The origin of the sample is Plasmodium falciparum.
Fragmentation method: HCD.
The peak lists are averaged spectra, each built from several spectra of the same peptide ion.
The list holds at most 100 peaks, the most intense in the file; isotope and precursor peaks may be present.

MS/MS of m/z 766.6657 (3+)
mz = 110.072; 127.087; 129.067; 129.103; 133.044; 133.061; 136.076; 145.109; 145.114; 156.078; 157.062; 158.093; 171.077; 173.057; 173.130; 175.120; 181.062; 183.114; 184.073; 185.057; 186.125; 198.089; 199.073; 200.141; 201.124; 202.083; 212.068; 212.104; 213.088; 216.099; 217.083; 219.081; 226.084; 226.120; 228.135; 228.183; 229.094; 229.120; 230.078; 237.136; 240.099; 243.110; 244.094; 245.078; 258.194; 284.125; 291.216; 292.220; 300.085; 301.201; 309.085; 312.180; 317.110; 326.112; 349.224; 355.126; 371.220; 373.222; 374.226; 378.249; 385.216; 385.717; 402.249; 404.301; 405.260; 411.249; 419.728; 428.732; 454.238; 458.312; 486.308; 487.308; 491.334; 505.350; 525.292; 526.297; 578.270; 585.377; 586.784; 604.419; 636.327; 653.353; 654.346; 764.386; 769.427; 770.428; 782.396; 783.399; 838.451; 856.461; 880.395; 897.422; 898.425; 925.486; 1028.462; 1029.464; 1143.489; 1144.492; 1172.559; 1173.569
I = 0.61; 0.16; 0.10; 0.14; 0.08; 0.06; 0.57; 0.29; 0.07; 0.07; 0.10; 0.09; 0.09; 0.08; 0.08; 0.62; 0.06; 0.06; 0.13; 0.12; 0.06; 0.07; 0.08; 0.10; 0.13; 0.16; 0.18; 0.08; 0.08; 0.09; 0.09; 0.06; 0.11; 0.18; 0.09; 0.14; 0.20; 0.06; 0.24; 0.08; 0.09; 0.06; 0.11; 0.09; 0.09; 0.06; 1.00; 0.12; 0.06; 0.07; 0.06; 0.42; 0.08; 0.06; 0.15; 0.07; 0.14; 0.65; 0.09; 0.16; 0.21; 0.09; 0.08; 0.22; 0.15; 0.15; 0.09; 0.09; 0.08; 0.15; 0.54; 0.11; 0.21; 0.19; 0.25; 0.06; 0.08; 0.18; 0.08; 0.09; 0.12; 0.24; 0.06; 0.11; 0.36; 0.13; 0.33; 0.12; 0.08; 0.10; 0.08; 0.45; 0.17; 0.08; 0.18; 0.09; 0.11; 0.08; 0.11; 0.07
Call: (itraq4)-LDLVS(ph)DSSNDMDEQNVHR (very likely, 95%)
Formula: C86[13C]3H145N27[15N]O39PS; Order taken from the database: S5-N9
Peaks accounted for: imm. H 110.072, tag ion 145.109, y1-NH3 158.093, y1 175.120, b1 258.194, y2 312.180, int(SND) 317.110, b2 373.222, b2 M+1 374.226, y3 411.249, a3 458.312, b3 486.308, b3 M+1 487.308, y4 525.292, y4 M+1 526.297, b4 585.377, y5-NH3 636.327, y5 653.353, y5 M+1 654.346, y6-H2O 764.386, b6-H3PO4 769.427, b6-H3PO4 M+1 770.428, y6 782.396, y6 M+1 783.399, b7-H3PO4 856.461, y7-NH3 880.395, y7 897.422, y7 M+1 898.425, y8 1028.462, y8 M+1 1029.464, y9 1143.489, y9 M+1 1144.492, b10-H3PO4 1172.559, b10-H3PO4 M+1 1173.569